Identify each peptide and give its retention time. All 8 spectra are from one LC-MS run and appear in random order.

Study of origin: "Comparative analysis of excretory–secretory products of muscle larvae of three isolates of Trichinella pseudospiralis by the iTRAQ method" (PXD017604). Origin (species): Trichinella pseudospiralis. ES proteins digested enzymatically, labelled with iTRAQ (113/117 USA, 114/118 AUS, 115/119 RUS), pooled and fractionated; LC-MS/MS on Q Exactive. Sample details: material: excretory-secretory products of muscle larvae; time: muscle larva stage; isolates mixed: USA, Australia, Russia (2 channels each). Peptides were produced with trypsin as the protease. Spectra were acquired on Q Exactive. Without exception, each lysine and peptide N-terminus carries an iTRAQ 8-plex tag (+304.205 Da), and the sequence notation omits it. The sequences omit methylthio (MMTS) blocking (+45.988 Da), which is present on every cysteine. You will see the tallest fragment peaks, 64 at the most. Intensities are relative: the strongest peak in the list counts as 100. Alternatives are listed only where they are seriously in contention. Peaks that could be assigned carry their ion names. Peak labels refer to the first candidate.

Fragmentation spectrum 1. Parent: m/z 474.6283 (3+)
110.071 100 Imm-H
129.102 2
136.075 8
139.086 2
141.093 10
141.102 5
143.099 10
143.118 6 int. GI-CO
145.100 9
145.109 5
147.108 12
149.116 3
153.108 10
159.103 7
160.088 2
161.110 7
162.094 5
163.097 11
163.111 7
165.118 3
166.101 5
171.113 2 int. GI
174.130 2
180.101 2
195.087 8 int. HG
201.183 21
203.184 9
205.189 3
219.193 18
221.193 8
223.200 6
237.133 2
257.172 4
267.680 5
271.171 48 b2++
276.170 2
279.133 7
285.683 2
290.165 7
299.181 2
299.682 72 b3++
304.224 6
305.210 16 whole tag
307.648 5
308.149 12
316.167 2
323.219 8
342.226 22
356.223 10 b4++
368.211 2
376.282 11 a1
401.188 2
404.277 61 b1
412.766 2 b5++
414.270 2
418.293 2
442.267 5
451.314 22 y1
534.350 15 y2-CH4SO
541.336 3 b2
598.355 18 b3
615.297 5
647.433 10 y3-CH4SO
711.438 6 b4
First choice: VHGILM(+15.99)K, probable, 90%
Retention time: 31.3 min

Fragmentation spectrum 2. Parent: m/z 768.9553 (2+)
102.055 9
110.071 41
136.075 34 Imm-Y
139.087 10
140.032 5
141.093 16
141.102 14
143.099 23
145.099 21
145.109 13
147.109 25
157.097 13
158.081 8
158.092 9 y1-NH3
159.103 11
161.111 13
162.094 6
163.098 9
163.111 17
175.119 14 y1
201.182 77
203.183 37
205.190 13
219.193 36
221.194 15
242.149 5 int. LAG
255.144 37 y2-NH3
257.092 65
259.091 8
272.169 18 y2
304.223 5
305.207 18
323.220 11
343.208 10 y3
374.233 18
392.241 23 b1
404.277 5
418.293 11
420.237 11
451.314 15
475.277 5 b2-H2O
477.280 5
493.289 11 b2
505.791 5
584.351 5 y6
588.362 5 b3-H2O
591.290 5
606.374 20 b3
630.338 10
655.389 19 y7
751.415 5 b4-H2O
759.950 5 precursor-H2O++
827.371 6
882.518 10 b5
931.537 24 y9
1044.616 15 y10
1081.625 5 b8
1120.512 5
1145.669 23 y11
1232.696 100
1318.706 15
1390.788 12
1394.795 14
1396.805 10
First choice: STLYLAGALAPR, secure, 99%
Retention time: 50.9 min

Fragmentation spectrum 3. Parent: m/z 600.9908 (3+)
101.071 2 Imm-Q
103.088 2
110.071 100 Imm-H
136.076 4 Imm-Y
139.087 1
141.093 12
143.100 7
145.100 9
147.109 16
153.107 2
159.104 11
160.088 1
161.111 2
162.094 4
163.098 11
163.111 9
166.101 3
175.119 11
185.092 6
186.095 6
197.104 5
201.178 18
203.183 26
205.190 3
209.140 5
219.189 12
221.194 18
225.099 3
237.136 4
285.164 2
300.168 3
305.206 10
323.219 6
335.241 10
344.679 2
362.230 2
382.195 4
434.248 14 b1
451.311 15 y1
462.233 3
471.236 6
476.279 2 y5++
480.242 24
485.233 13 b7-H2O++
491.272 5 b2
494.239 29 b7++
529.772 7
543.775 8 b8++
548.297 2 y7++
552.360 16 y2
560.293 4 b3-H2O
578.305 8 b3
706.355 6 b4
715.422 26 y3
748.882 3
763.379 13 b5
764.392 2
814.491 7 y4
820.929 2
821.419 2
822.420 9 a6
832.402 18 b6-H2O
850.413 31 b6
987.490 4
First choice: EGSQGSHVYTK, secure, 99%
Retention time: 17.8 min

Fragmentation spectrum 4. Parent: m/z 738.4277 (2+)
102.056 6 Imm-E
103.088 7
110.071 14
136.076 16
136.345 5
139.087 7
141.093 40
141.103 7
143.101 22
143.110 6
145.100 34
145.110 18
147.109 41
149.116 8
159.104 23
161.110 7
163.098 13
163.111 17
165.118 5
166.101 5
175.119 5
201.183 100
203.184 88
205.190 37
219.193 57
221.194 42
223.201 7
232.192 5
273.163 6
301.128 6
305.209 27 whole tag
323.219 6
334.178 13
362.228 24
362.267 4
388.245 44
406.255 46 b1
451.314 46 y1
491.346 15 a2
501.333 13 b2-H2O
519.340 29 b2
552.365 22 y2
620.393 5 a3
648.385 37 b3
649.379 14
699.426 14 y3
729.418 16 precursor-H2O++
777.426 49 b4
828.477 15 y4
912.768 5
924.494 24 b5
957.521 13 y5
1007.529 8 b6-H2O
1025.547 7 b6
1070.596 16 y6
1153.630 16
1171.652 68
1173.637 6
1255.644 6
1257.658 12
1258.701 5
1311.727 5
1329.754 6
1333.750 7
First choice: TLEEFTK, secure, 99%
Retention time: 37.9 min

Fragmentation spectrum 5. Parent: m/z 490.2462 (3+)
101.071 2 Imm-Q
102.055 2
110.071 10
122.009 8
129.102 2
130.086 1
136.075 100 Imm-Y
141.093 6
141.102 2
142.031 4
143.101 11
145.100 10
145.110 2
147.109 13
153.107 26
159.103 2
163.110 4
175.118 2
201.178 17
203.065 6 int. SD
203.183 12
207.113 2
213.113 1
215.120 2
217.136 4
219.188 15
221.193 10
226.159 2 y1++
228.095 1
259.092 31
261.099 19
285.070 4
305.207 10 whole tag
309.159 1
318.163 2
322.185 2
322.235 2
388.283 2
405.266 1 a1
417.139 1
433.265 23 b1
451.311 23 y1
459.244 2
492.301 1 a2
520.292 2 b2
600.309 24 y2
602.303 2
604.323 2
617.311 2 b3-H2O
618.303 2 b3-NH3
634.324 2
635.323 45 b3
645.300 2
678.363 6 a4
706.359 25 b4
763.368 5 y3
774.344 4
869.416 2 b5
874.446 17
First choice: QSDAYCK, probable, 95%
Retention time: 25.6 min

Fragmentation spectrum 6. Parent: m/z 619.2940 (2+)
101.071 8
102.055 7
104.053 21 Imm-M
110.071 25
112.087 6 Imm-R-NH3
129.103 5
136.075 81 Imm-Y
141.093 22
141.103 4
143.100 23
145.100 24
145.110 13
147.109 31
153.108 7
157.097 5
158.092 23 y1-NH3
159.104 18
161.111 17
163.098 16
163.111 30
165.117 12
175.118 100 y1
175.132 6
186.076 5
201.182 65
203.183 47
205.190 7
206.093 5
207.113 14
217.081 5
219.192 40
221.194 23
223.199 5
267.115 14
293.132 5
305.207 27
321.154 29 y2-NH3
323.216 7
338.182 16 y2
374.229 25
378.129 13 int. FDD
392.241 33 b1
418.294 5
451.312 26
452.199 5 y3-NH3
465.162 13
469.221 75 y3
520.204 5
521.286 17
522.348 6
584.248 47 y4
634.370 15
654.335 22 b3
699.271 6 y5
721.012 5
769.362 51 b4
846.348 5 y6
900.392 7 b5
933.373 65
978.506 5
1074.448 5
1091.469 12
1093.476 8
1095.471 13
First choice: SFDDMYR, secure, 99%
Retention time: 34.9 min

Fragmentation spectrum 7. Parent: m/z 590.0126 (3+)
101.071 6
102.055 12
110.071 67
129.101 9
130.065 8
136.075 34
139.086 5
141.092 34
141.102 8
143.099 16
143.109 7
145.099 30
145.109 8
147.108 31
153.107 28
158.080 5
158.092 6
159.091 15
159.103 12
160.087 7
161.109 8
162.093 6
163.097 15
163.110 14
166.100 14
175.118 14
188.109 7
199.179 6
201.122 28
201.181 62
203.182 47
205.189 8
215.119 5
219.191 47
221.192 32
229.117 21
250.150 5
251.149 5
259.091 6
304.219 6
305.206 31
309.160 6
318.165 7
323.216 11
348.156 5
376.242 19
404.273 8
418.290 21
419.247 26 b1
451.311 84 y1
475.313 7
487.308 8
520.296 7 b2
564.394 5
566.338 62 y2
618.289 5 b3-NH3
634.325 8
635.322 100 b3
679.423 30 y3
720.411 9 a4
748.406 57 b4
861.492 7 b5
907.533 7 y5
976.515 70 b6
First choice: NTDLIDIIDK, secure, 99%
Retention time: 52.5 min

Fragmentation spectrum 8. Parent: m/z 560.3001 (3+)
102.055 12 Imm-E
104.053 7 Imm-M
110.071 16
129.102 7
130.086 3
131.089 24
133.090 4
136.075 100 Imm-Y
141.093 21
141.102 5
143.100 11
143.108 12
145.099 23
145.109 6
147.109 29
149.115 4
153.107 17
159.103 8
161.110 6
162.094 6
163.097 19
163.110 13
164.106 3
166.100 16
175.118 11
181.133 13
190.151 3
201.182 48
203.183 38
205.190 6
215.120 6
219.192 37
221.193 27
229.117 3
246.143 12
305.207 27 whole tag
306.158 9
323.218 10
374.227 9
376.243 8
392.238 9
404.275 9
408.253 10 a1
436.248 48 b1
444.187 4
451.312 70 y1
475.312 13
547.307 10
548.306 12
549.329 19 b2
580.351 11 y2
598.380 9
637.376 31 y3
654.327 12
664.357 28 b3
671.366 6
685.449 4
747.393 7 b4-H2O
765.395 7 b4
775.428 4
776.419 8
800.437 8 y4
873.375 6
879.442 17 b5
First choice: MLDTNYGEK, secure, 99%
Retention time: 36.2 min